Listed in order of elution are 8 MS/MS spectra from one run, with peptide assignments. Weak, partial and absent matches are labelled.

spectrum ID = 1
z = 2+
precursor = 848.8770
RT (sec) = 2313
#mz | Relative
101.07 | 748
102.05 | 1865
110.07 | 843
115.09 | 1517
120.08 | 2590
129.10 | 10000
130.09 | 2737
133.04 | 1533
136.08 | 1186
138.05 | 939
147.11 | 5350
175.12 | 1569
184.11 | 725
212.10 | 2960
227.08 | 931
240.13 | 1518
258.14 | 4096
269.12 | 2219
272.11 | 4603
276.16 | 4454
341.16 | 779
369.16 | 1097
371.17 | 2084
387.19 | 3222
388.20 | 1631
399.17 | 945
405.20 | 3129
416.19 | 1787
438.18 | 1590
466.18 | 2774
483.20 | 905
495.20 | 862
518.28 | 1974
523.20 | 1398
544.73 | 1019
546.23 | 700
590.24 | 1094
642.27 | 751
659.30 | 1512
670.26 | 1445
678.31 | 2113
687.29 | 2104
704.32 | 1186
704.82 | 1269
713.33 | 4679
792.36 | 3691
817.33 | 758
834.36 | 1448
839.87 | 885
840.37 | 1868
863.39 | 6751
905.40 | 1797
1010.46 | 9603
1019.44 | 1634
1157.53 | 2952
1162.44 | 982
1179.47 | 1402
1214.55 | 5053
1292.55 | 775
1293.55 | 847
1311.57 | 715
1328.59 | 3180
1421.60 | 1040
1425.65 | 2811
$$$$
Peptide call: C[+39.9949]KPNGFFANC[+57.0215]IEEK
P(correct): 0.75
Alternative assignments: another sequence or form (prob. 0.25)
Precursor neutral mass: 1695.739 Da
Marked peaks: 147.11 = y1 | 276.16 = y2 | 405.20 = y3 | 518.28 = y4 | 678.31 = y5 | 792.36 = y6 | 863.39 = y7 | 1010.46 = y8 | 1157.53 = y9 | 1214.55 = y10 | 1328.59 = y11 | 1425.65 = y12 | 713.33 = y12++ | 272.11 = b2 | 369.16 = b3 | 483.20 = b4 | 687.29 = b6 | 834.36 = b7 | 905.40 = b8 | 1019.44 = b9 | 1179.47 = b10 | 590.24 = b10++ | 1292.55 = b11 | 1421.60 = b12 | 129.10 = y1-H2O | 130.09 = y1-NH3 | 258.14 = y2-H2O | 387.19 = y3-H2O | 1311.57 = y11-NH3 | 704.32 = y12-H2O++ | 704.82 = y12-NH3++ | 466.18 = b4-NH3 | 523.20 = b5-NH3 | 670.26 = b6-NH3 | 817.33 = b7-NH3 | 1162.44 = b10-NH3 | 341.16 = a3 | 659.30 = a6 | 839.87 = parent-H2O++ | 840.37 = parent-NH3++ | 184.11 = internal PN-CO | 212.10 = internal PN | 269.12 = internal PNG | 416.19 = internal PNGF | 102.05 = imm. E | 120.08 = imm. F | 133.04 = imm. C(cam) | 1293.55 = b11 isotope

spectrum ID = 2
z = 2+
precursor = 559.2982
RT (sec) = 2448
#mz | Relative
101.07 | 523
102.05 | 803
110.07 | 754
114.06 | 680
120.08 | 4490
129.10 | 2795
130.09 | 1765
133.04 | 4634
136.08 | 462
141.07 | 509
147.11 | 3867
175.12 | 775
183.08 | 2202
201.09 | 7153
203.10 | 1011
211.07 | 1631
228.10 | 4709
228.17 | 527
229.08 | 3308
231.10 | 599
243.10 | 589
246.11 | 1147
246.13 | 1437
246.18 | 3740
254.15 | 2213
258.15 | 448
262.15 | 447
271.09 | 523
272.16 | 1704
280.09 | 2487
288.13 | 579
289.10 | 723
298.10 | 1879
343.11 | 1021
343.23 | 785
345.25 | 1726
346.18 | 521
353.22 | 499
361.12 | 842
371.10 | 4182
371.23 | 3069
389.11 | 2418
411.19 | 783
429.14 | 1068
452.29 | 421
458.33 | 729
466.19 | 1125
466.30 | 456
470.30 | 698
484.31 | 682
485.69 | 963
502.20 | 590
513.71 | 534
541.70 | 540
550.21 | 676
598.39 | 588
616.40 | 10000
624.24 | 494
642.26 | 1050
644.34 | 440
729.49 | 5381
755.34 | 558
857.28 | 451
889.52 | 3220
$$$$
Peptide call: [+26.0157]-DSC[+57.0215]IGTLVVK
P(correct): 0.85
Alternative assignments: another sequence or form (prob. 0.15)
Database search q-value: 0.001
Precursor neutral mass: 1116.582 Da
Marked peaks: 147.11 = y1 | 246.18 = y2 | 345.25 = y3 | 458.33 = y4 | 616.40 = y6 | 729.49 = y7 | 889.52 = y8 | 229.08 = b2 | 389.11 = b3 | 502.20 = b4 | 129.10 = y1-H2O | 130.09 = y1-NH3 | 228.17 = y2-H2O | 598.39 = y6-H2O | 211.07 = b2-H2O | 371.10 = b3-H2O | 642.26 = b6-H2O | 755.34 = b7-H2O | 114.06 = a1 | 201.09 = a2 | 361.12 = a3 | 254.15 = internal IGT-H2O | 272.16 = internal IGT | 371.23 = internal GTLV | 133.04 = imm. C(cam)

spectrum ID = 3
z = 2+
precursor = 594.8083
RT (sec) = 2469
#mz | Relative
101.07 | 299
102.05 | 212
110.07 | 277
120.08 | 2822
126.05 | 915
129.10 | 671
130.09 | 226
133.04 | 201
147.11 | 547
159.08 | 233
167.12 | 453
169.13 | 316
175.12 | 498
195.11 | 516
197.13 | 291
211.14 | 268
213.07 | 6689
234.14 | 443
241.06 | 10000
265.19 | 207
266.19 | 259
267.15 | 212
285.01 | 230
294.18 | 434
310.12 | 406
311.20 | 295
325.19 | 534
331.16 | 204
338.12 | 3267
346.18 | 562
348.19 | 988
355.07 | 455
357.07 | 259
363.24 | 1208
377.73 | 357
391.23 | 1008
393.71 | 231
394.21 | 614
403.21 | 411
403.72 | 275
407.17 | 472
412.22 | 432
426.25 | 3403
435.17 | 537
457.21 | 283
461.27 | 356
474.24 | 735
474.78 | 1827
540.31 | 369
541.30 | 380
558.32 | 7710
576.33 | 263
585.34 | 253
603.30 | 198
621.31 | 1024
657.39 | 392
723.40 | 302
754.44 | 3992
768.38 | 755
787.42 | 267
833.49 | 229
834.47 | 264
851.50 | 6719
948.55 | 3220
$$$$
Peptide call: C[+39.9949]PPPPVPLNSK
P(correct): 0.75
Alternative assignments: another sequence or form (prob. 0.25)
Precursor neutral mass: 1187.602 Da
Marked peaks: 147.11 = y1 | 234.14 = y2 | 348.19 = y3 | 461.27 = y4 | 558.32 = y5 | 657.39 = y6 | 754.44 = y7 | 377.73 = y7++ | 851.50 = y8 | 426.25 = y8++ | 948.55 = y9 | 474.78 = y9++ | 241.06 = b2 | 338.12 = b3 | 435.17 = b4 | 129.10 = y1-H2O | 130.09 = y1-NH3 | 331.16 = y3-NH3 | 540.31 = y5-H2O | 541.30 = y5-NH3 | 833.49 = y8-H2O | 834.47 = y8-NH3 | 213.07 = a2 | 310.12 = a3 | 407.17 = a4 | 167.12 = internal PP-CO | 169.13 = internal PV-CO | 195.11 = internal PP | 197.13 = internal PV | 211.14 = internal PL | 294.18 = internal PPV | 325.19 = internal PLN | 391.23 = internal PPPV | 412.22 = internal PLNS | 585.34 = internal PPPPVP

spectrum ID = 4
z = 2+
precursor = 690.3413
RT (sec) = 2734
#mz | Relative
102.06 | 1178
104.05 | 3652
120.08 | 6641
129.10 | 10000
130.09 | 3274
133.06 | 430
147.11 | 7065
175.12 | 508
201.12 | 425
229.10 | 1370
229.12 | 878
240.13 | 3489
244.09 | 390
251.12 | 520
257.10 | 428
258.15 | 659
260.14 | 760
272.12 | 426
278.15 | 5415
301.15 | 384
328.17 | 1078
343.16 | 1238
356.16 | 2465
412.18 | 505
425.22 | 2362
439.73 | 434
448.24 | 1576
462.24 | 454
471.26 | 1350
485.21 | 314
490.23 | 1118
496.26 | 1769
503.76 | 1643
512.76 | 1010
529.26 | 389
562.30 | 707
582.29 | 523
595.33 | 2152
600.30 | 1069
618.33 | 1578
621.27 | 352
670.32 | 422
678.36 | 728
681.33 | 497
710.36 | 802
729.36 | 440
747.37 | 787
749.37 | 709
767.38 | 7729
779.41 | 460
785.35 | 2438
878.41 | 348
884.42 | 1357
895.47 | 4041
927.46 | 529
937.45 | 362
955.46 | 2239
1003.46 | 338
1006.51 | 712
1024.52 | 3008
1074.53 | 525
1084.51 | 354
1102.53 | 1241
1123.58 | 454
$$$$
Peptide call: C[+39.9949]LVEKGDVAFMK
P(correct): 0.75
Alternative assignments: another sequence or form (prob. 0.25)
Precursor neutral mass: 1378.668 Da
Marked peaks: 147.11 = y1 | 278.15 = y2 | 425.22 = y3 | 496.26 = y4 | 595.33 = y5 | 710.36 = y6 | 767.38 = y7 | 895.47 = y8 | 448.24 = y8++ | 1024.52 = y9 | 512.76 = y9++ | 1123.58 = y10 | 562.30 = y10++ | 257.10 = b2 | 356.16 = b3 | 485.21 = b4 | 670.32 = b6 | 785.35 = b7 | 884.42 = b8 | 955.46 = b9 | 1102.53 = b10 | 129.10 = y1-H2O | 130.09 = y1-NH3 | 260.14 = y2-H2O | 749.37 = y7-H2O | 439.73 = y8-NH3++ | 1006.51 = y9-H2O | 503.76 = y9-H2O++ | 937.45 = b9-H2O | 1084.51 = b10-H2O | 229.10 = a2 | 328.17 = a3 | 927.46 = a9 | 1074.53 = a10 | 681.33 = parent-H2O++ | 201.12 = internal VE-CO | 229.12 = internal VE | 240.13 = internal EK-H2O | 258.15 = internal EK | 272.12 = internal GDV | 301.15 = internal KGD | 343.16 = internal GDVA | 102.06 = imm. E | 104.05 = imm. M | 120.08 = imm. F

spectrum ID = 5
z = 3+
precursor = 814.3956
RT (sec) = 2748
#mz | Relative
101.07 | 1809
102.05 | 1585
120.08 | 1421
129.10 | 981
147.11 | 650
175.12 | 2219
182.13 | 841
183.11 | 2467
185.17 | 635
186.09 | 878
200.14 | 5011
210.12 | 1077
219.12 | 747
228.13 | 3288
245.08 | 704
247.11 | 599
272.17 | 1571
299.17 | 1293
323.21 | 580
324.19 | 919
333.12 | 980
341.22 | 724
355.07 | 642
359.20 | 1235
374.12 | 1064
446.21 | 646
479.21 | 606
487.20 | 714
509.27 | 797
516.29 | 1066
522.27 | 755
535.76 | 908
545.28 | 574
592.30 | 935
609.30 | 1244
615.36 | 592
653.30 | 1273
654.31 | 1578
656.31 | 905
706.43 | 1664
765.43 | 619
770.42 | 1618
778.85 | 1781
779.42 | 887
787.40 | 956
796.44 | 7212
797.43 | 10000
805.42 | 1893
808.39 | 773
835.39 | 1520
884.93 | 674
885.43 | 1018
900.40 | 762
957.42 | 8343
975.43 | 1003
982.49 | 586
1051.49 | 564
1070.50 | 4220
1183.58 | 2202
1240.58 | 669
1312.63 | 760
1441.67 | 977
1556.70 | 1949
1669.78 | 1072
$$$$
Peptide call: QVLGQM[+15.9949]VIDEELLGD[-18.0106]GHSYSPR
P(correct): 0.85
Alternative assignments: another sequence or form (prob. 0.15)
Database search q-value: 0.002
Precursor neutral mass: 2440.165 Da
Marked peaks: 175.12 = y1 | 272.17 = y2 | 359.20 = y3 | 522.27 = y4 | 609.30 = y5 | 900.40 = y8 | 957.42 = y9 | 479.21 = y9++ | 1070.50 = y10 | 535.76 = y10++ | 1183.58 = y11 | 592.30 = y11++ | 1312.63 = y12 | 1441.67 = y13 | 1556.70 = y14 | 778.85 = y14++ | 1669.78 = y15 | 835.39 = y15++ | 884.93 = y16++ | 228.13 = b2 | 341.22 = b3 | 210.12 = b2-H2O | 323.21 = b3-H2O | 324.19 = b3-NH3 | 509.27 = b5-NH3 | 656.31 = b6-NH3 | 982.49 = b9-H2O | 1240.58 = b11-H2O | 101.07 = a1 | 200.14 = a2 | 808.39 = parent-H2O+++ | 186.09 = internal GQ | 219.12 = internal M[+15.9949]V-CO | 245.08 = internal DE | 247.11 = internal M[+15.9949]V | 299.17 = internal LGQ | 333.12 = internal GQM[+15.9949] | 374.12 = internal DEE | 446.21 = internal LGQM[+15.9949] | 487.20 = internal IDEE | 102.05 = imm. E | 885.43 = y16++ isotope

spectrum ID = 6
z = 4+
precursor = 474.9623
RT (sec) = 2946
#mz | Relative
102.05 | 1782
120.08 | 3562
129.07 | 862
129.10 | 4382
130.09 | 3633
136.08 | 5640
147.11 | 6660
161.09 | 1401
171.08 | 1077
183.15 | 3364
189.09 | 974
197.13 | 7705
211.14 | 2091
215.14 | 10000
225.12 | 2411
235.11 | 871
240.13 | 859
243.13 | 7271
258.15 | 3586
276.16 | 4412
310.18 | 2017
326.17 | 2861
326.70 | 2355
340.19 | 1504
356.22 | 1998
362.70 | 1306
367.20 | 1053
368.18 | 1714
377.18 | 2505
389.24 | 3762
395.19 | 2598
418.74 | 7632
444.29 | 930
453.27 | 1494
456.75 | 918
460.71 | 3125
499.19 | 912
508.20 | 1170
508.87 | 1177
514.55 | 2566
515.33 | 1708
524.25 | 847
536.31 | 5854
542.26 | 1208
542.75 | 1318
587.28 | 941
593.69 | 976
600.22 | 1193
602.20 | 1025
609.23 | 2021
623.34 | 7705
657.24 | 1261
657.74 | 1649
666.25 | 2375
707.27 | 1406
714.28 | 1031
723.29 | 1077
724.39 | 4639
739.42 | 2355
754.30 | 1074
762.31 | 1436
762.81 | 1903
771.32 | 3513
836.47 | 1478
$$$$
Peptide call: LEIPLNSDFQDNYYK and a calcium ion in place of two protons (+37.947 Da), position not fixed by the fragments
P(correct): 0.90
Precursor neutral mass: 1895.820 Da
Marked peaks: 147.11 = y1 | 310.18 = y2 | 587.28 = y4 | 609.23 = y9++ | 666.25 = y10++ | 771.32 = y12++ | 243.13 = b2 | 356.22 = b3 | 453.27 = b4 | 129.10 = y1-H2O | 130.09 = y1-NH3 | 600.22 = y9-H2O++ | 657.24 = y10-H2O++ | 657.74 = y10-NH3++ | 714.28 = y11-NH3++ | 762.31 = y12-H2O++ | 762.81 = y12-NH3++ | 225.12 = b2-H2O | 215.14 = a2 | 340.19 = internal EIP | 102.05 = imm. E | 120.08 = imm. F | 136.08 = imm. Y

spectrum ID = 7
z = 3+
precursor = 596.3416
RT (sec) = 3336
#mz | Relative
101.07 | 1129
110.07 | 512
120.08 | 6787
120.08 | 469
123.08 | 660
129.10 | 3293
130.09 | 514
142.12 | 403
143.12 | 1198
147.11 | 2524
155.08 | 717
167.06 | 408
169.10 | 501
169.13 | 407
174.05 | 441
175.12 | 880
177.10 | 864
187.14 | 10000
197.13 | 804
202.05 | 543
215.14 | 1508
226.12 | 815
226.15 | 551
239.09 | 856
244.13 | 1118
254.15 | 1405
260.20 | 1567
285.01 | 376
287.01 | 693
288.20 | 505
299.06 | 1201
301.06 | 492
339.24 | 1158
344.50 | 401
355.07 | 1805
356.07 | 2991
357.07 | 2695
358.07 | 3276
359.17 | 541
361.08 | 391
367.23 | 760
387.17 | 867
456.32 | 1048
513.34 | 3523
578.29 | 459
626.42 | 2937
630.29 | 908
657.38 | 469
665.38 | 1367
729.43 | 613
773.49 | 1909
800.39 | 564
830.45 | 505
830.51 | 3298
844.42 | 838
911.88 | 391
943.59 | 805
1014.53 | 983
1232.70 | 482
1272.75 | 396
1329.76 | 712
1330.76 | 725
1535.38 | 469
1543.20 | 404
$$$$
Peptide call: TIDKPAW[+31.9898]LGFLGPVIK
P(correct): 0.85
Alternative assignments: another sequence or form (prob. 0.15)
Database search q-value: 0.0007
Precursor neutral mass: 1786.003 Da
Marked peaks: 147.11 = y1 | 260.20 = y2 | 456.32 = y4 | 513.34 = y5 | 626.42 = y6 | 773.49 = y7 | 830.51 = y8 | 943.59 = y9 | 1232.70 = y11 | 1329.76 = y12 | 665.38 = y12++ | 729.43 = y13++ | 215.14 = b2 | 844.42 = b7 | 1014.53 = b9 | 129.10 = y1-H2O | 130.09 = y1-NH3 | 197.13 = b2-H2O | 187.14 = a2 | 155.08 = internal GP | 169.10 = internal PA | 226.15 = internal KP | 244.13 = internal DK | 254.15 = internal GPV | 367.23 = internal LGPV | 387.17 = internal PAW[+31.9898] | 120.08 = imm. F | 1330.76 = y12 isotope

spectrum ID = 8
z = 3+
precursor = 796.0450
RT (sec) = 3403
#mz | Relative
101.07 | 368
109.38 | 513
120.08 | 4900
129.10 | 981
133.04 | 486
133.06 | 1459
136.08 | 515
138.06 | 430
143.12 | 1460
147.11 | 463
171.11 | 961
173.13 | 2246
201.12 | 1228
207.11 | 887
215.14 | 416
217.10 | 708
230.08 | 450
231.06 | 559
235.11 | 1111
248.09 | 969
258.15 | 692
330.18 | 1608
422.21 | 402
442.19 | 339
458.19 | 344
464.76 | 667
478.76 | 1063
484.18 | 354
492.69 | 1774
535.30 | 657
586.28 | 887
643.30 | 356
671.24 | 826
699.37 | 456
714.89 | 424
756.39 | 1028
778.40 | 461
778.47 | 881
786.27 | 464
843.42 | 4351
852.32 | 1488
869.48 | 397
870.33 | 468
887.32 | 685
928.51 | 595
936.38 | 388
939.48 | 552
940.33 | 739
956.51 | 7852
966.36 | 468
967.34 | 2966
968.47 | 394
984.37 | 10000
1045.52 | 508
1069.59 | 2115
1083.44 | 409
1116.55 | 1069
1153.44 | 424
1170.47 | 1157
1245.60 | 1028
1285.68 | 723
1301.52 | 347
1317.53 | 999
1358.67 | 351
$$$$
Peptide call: SLGLKDDNIIFSVPTDQC[+57.0215]IDN and a sodium ion in place of a proton (+21.982 Da), position not fixed by the fragments
P(correct): 0.90
Precursor neutral mass: 2385.113 Da
Marked peaks: 133.06 = y1 | 671.24 = y5 | 786.27 = y6 | 887.32 = y7 | 984.37 = y8 | 1083.44 = y9 | 1170.47 = y10 | 1317.53 = y11 | 201.12 = b2 | 258.15 = b3 | 843.42 = b8 | 422.21 = b8++ | 956.51 = b9 | 478.76 = b9++ | 1069.59 = b10 | 535.30 = b10++ | 966.36 = y8-H2O | 967.34 = y8-NH3 | 1153.44 = y10-NH3 | 939.48 = b9-NH3 | 1285.68 = b12-H2O | 173.13 = a2 | 928.51 = a9 | 143.12 = internal LG-CO | 171.11 = internal LG | 207.11 = internal FS-CO | 217.10 = internal FS-H2O | 230.08 = internal DN | 231.06 = internal DD | 235.11 = internal FS | 442.19 = internal PTDQ | 458.19 = internal DDNI | 101.07 = imm. Q | 120.08 = imm. F | 133.04 = imm. C(cam)

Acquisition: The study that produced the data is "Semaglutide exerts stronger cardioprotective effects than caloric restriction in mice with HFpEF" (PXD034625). The origin of the sample is Mus musculus. Conditions of this sample: material: blood plasma. The digestion used trypsin. Note that fragmentation was by HCD.